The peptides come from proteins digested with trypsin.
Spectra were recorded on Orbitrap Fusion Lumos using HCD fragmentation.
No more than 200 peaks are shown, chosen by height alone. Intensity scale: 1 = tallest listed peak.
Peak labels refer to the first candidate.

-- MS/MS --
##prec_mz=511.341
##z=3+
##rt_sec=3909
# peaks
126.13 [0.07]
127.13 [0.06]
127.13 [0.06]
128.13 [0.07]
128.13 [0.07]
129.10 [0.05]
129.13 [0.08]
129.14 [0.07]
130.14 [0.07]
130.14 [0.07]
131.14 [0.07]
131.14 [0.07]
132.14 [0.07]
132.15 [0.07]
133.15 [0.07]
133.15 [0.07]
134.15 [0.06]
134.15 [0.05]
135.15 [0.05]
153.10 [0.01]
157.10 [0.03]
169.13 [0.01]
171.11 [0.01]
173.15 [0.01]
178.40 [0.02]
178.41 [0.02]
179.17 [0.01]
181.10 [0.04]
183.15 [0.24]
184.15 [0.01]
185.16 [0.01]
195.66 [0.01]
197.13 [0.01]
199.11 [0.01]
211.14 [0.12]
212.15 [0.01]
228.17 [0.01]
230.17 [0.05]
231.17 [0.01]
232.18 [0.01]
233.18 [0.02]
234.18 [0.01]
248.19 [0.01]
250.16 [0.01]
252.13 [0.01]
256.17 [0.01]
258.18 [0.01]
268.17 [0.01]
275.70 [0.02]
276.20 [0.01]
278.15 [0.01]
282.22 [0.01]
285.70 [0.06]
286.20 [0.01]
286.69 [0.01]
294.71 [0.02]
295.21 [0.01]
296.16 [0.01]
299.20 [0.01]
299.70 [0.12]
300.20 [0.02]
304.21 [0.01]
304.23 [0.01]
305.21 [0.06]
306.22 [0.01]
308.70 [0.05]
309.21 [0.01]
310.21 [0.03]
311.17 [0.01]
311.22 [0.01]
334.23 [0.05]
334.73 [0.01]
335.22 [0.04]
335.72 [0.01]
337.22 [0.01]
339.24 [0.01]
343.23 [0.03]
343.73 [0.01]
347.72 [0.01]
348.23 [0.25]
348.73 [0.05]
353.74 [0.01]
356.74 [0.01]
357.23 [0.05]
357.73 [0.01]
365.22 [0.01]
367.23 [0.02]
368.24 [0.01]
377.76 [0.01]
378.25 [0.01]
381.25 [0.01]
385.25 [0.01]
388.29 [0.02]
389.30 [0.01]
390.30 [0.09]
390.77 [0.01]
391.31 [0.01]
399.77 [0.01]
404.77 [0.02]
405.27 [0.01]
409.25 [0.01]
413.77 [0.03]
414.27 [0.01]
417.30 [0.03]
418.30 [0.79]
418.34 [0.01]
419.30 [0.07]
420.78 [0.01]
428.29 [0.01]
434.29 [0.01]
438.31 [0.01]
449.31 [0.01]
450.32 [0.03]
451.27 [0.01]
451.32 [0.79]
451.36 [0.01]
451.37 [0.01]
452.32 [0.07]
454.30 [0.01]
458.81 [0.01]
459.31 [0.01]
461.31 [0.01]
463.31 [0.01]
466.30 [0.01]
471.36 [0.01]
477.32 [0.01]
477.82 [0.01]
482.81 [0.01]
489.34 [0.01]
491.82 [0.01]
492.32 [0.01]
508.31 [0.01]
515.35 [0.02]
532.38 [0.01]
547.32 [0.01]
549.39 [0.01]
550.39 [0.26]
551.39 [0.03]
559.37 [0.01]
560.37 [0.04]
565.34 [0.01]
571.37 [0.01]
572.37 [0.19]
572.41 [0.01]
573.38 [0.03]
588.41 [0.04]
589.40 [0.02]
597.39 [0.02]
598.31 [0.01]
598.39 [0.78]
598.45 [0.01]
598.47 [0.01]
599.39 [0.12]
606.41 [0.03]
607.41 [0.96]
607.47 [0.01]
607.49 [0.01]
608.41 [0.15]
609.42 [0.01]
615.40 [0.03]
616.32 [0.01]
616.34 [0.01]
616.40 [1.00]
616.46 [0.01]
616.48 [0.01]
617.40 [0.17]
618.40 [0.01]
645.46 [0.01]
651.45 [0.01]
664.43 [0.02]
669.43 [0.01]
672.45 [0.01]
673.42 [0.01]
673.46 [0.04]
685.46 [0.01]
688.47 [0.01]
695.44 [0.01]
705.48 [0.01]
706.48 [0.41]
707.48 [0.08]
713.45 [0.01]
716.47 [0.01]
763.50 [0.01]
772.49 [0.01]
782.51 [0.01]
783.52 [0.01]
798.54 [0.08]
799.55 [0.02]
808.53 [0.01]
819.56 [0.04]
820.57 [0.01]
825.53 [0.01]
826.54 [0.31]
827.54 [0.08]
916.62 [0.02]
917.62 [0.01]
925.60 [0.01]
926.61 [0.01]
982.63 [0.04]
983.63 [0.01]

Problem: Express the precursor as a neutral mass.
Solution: 1531.001 Da; that is (m/z − 1.00728) times 3.

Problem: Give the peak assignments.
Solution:
451.32 → y_1+ +K[TMTpro]
550.39 → y_2+ +V
275.70 → y_2++
607.41 → y_3+ +G
304.21 → y_3++
706.48 → y_4+ +V
353.74 → y_4++
819.56 → y_5+ +I
916.62 → y_6+ +P
458.81 → y_6++
418.30 → b_1+ +[TMTpro]-I
515.35 → b_2+ +P
616.40 → b_3+ +T
713.45 → b_4+ +P
826.54 → b_5+ +I
925.60 → b_6+ +V
982.63 → b_7+ +G
434.29 → y_1-NH3+
532.38 → y_2-H2O+
589.40 → y_3-H2O+
688.47 → y_4-H2O+
598.39 → b_3-H2O+
695.44 → b_4-H2O+
808.53 → b_5-H2O+
390.30 → a_1+
588.41 → a_3+
685.46 → a_4+
798.54 → a_5+
129.10 → internal VG-CO
157.10 → internal VG
171.11 → internal PT-CO
181.10 → internal PT-H2O
183.15 → internal PI-CO
199.11 → internal PT
211.14 → internal PI
256.17 → internal VGV
278.15 → internal PTP-H2O
296.16 → internal PTP
310.21 → internal PIV
367.23 → internal PIVG
409.25 → internal PTPI
466.30 → internal PIVGV
508.31 → internal PTPIV
565.34 → internal PTPIVG
305.21 → tag ion
126.13 → reporter ion
127.13 → reporter ion
127.13 → reporter ion
128.13 → reporter ion
128.13 → reporter ion
129.13 → reporter ion
129.14 → reporter ion
130.14 → reporter ion
130.14 → reporter ion
131.14 → reporter ion
131.14 → reporter ion
132.14 → reporter ion
132.15 → reporter ion
133.15 → reporter ion
133.15 → reporter ion
134.15 → reporter ion
134.15 → reporter ion
135.15 → reporter ion
184.15 → internal PI-CO iso1
212.15 → internal PI iso1
276.20 → y_2++ iso1
306.22 → tag ion iso1
311.22 → internal PIV iso1
368.24 → internal PIVG iso1
391.31 → a_1+ iso1
419.30 → b_1+ iso1
452.32 → y_1+ iso1
459.31 → y_6++ iso1
551.39 → y_2+ iso1
599.39 → b_3-H2O+ iso1
608.41 → y_3+ iso1
609.42 → y_3+ iso2
617.40 → b_3+ iso1
618.40 → b_3+ iso2
707.48 → y_4+ iso1
799.55 → a_5+ iso1
820.57 → y_5+ iso1
827.54 → b_5+ iso1
917.62 → y_6+ iso1
926.61 → b_6+ iso1
983.63 → b_7+ iso1

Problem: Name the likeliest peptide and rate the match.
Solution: [TMTpro]-IPTPIVGVK[TMTpro] - 99%

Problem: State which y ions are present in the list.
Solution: y1, y2, y3, y4, y5 and y6.

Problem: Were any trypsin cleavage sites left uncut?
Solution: None.

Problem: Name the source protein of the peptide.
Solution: Poly(A) polymerase alpha (PAPOLA, P51003), residues 642 to 650.

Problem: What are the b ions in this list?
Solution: b1, b2, b3, b4, b5, b6 and b7.